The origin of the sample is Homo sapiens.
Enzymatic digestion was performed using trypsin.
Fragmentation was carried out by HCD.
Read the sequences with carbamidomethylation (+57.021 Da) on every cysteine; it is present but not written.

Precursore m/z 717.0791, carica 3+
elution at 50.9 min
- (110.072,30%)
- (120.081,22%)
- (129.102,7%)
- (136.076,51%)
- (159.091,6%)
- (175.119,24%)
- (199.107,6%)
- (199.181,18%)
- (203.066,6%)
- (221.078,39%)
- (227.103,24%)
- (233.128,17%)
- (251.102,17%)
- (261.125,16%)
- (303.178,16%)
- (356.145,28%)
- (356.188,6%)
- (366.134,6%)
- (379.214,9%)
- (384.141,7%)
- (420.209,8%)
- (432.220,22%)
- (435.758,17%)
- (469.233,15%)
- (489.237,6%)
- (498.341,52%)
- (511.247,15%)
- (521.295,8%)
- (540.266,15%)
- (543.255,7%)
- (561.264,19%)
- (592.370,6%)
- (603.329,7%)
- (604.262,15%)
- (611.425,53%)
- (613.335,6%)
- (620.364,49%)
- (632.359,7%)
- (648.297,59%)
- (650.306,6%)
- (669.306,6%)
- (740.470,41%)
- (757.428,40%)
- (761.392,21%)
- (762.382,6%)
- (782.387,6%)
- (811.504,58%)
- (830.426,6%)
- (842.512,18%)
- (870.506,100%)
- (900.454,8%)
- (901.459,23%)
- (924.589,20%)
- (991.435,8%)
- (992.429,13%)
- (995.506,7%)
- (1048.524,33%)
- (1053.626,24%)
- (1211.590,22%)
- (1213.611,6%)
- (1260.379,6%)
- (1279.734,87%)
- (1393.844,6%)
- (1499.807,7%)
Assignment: RNHLVHLPEELAELPLIR (99%)
PTMs: none | Error: -0.6 ppm | Matched intensity: 58% | From protein: DISP complex protein LRCH3 (LRCH3, Q96II8) | Location: 205-222 | Protein's organism: Homo sapiens | Residues the ladder does not order: R1-L4, P8-E9, P15-I17
Interpreted peaks: y(1) at 175.12; y(4) at 498.34; y(5) at 611.43; y(6) at 740.47; y(7) at 811.50; y(8) at 924.59; y(9) at 1053.63; y(11) at 1279.73; b(4) at 521.30; b(5) at 620.36; b(6) at 757.43; b(6)^2+ at 379.21; b(7) at 870.51; b(7)^2+ at 435.76; b(10)^2+ at 613.34; b(5)-NH3 at 603.33; b(13)-NH3^2+ at 761.39; a(5) at 592.37; a(7) at 842.51; internal PE-CO at 199.11; internal PE at 227.10; internal PEE at 356.15; internal LPEE at 469.23; internal PEELA at 540.27; internal PEELAE at 669.31; H immonium at 110.07
Probable co-eluting peptide: IIKDHLLEESTFAPYIDDLSEEQR (4+, m/z 716.11): y(2) at 303.18; y(3) at 432.22; y(4) at 561.26; y(5) at 648.30; y(8) at 991.44